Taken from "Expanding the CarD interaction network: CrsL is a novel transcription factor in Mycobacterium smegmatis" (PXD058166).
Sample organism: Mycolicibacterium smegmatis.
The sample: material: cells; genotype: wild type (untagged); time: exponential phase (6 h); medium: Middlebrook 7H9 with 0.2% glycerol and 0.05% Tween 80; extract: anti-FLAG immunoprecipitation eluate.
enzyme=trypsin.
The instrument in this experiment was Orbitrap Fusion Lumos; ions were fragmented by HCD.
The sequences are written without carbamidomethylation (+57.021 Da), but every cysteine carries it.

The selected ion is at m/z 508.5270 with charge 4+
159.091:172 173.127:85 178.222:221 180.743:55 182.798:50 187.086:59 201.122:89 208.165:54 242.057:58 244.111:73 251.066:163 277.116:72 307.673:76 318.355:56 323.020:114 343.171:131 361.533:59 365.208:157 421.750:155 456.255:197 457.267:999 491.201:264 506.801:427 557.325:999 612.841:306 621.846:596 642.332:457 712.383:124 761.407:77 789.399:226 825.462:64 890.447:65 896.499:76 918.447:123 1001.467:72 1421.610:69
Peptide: ARDIWFETVAIAQQRAR (99%)
Chemical formula: C90H143N29O25
Calculated mass: 2030.0810 Da
Share of listed intensity explained: 79%
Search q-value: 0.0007
Precursor neutral mass: 2030.079 Da
Stretches of unproven order: A1-D3, A12-R17
Annotation:
365.208  y6++
421.750  y7++
457.267  y8++
506.801  y9++
557.325  y10++
621.846  y11++
343.171  b3+
456.255  b4+
642.332  b5+
789.399  b6+
918.447  b7+
712.383  y6-NH3+
825.462  y7-NH3+
896.499  y8-NH3+
612.841  y11-H2O++
761.407  a6+
890.447  a7+
173.127  internal TV-CO
201.122  internal TV
277.116  internal FE
159.091  immonium W